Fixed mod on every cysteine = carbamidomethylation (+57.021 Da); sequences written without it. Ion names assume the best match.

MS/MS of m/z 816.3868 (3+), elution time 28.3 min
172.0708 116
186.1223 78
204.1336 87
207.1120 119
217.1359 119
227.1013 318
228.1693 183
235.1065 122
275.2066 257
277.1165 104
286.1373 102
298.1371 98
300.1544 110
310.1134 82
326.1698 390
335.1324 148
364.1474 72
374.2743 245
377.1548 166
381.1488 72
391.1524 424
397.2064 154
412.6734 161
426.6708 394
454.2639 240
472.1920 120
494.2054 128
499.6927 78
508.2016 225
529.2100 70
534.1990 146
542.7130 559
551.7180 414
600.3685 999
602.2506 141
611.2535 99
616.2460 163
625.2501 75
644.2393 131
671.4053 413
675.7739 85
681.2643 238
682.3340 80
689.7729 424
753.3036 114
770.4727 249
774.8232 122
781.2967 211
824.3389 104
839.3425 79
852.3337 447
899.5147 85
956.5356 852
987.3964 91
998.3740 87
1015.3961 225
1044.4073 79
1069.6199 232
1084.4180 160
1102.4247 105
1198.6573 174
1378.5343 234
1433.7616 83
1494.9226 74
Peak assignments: {"172.0708": "b2", "207.1120": "internal-AY-CO", "227.1013": "internal-PE", "228.1693": "internal-VK", "235.1065": "internal-AY", "275.2066": "y2", "277.1165": "internal-FE", "286.1373": "internal-GEV", "298.1371": "internal-APE", "300.1544": "internal-EIG", "310.1134": "internal-HGD", "326.1698": "internal-PEV", "335.1324": "b3", "364.1474": "internal-SFE", "374.2743": "y3", "381.1488": "internal-GDHA", "391.1524": "b7^2", "397.2064": "internal-EVAP", "426.6708": "b8^2", "454.2639": "internal-PEVK", "472.1920": "b4", "499.6927": "b9-NH3^2", "508.2016": "b9^2", "529.2100": "b5", "542.7130": "b10-H2O^2", "551.7180": "b10^2", "600.3685": "y5", "616.2460": "b11-H2O^2", "625.2501": "b11^2", "644.2393": "b6", "671.4053": "y6", "681.2643": "b12-NH3^2", "689.7729": "b12^2", "753.3036": "a7", "770.4727": "y7", "774.8232": "b14^2", "781.2967": "b7", "824.3389": "a8", "839.3425": "b15^2", "852.3337": "b8", "899.5147": "y8", "956.5356": "y9", "987.3964": "a9", "998.3740": "b9-NH3", "1015.3961": "b9", "1069.6199": "y10", "1084.4180": "b10-H2O", "1102.4247": "b10", "1198.6573": "y11", "1378.5343": "b12"}
What it could be: {"NGYHGDHAYSFEIGEVAPEVKK": 0.99}
PTMs: none; Molecular formula: C110H159N29O35; Theoretical neutral mass: 2446.1553 Da; Precursor mass error: -6.8 ppm; Matched intensity: 88%; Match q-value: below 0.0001; Taxon: Flavobacterium johnsoniae; Neutral mass: 2446.139 Da; Order taken from the database: N1-G2, P18-E19

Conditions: The sample material stems from Flavobacterium johnsoniae UW101. Sample conditions: strain: UW101; material: soluble fraction; extract: SDS-PAGE gel bands, trypsin digest. The protein sample was treated with trypsin for digestion. These spectra were measured on Orbitrap Fusion Lumos.